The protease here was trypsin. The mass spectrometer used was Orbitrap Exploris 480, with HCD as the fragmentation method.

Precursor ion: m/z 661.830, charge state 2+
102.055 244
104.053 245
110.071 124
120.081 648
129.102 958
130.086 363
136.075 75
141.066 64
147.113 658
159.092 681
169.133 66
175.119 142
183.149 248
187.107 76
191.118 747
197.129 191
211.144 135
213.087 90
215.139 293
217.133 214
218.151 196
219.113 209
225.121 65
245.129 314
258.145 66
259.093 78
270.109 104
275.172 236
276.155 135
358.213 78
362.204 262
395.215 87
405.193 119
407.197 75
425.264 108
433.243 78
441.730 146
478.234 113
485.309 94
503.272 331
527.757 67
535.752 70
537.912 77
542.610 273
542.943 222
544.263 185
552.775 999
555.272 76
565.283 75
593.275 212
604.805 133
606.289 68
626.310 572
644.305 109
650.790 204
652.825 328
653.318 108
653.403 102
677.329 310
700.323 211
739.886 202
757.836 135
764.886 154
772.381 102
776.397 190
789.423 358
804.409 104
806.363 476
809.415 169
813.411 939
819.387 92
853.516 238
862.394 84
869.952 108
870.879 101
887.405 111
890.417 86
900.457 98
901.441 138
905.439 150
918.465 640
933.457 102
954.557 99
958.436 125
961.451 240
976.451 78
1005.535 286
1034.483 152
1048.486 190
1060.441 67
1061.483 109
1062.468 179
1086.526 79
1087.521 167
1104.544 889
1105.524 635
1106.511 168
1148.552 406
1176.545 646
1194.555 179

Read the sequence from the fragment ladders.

The precursor's neutral mass is 1321.645 Da, given m/z 661.830 and charge 2+.

y series, read from the C-terminus, beginning at water plus a proton (19.018):
y1 147.113: +128.095 = K
y2 218.151: +71.038 = A
y3 275.172: +57.021 = G
y4 362.204: +87.032 = S
y5 433.243: +71.039 = A
y(n) 789.423: +356.180 = a stretch that the mass alone does not identify
y(n) 918.465: +129.042 = E
y(n) 1104.544: +186.079 = W
What is left from the last y ion to MH+: 218.11 = a gap that could be A + F

b series, read from the N-terminus, beginning at a proton (1.007):
b2 219.113: +218.106 = a gap that could be A + F
b3 405.193: +186.080 = W
b(n) 819.387: +414.194 = a stretch that the mass alone does not identify
b(n) 890.417: +71.030 = A
b(n) 961.451: +71.034 = A
b(n) 1048.486: +87.035 = S
b(n) 1176.545: +128.059 = a gap that could be Q, or A + G
From the final b ion to the full peptide (MH+, water subtracted): 128.10 = K

Between the cleavages of b 819.387 and y 789.423, by the precursor mass: 285.15 = a gap that could be E + R, or V + W

That gives [gap 218.106]WE[gap 285.15]AASGAK; these steps do not settle the rest.

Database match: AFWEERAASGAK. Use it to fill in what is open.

218.106: AF, 218.106 by calculation
285.15: ER, 285.144 by calculation
Calculated mass 1321.641 Da; observed 1321.645 Da.

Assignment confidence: 99%
Identified fragments: 102.055 (E immonium), 120.081 (F immonium), 129.102 (y1-H2O+), 130.086 (y1-NH3+), 147.113 (y1+), 159.092 (W immonium), 191.118 (a2+), 218.151 (y2+), 219.113 (b2+), 258.145 (y3-NH3+), 259.093 (int. EE), 275.172 (y3+), 362.204 (y4+), 395.215 (y8++), 405.193 (b3+), 433.243 (y5+), 544.263 (y10-NH3++), 552.775 (y10++), 626.310 (y11++), 652.825 (parent-H2O++), 653.318 (parent-NH3++), 789.423 (y8+), 819.387 (b6+), 890.417 (b7+), 900.457 (y9-H2O+), 901.441 (y9-NH3+), 918.465 (y9+), 933.457 (a8+), 961.451 (b8+), 1048.486 (b9+), 1086.526 (y10-H2O+), 1087.521 (y10-NH3+), 1104.544 (y10+), 1148.552 (a11+), 1176.545 (b11+)
Likely also present: ASEEEVAQAMEK, charge 2, m/z 661.30; its peaks: 276.155 (y2+), 407.197 (y3+), 478.234 (y4+), 606.289 (y5+), 677.329 (y6+), 776.397 (y7+), 905.439 (y8+), 1034.483 (y9+)